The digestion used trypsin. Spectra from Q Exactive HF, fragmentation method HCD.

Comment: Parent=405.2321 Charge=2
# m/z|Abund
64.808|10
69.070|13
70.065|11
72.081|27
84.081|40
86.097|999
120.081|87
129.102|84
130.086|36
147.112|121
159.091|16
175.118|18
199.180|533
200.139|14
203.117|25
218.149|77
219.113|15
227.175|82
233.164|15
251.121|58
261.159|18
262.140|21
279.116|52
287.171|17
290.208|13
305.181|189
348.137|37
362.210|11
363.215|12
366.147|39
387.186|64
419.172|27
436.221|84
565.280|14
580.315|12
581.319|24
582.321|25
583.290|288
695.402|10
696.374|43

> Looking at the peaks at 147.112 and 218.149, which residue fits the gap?
Gap of 71.037 observed, consistent with residue mass 71.037 for alanine (A).

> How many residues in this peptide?
Number of residues: 7.

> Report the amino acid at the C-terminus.
Residue: lysine (K).

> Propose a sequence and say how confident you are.
LIFMSAK
Confidence in the match: 99%

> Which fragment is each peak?
86.097,Imm-L/I
199.180,a2
583.290,y5
305.181,y3
147.112,y1
120.081,Imm-F
129.102,y1-H2O
436.221,y4
227.175,b2
218.149,y2
251.121,int(FM-CO)
279.116,int(FM)
696.374,y6
84.081,Imm-K-NH3
366.147,int(FMS)
348.137,int(FMS-H2O)
130.086,y1-NH3
261.159,int(IF)
287.171,y3-H2O
233.164,int(IF-CO)
565.280,y5-H2O
200.139,y2-H2O

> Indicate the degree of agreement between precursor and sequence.
The calculated m/z equals 405.2331; accordingly, the error equals -2.5 ppm.

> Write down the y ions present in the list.
y1, y2, y3, y4, y5 and y6.

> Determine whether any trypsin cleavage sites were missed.
Zero missed sites.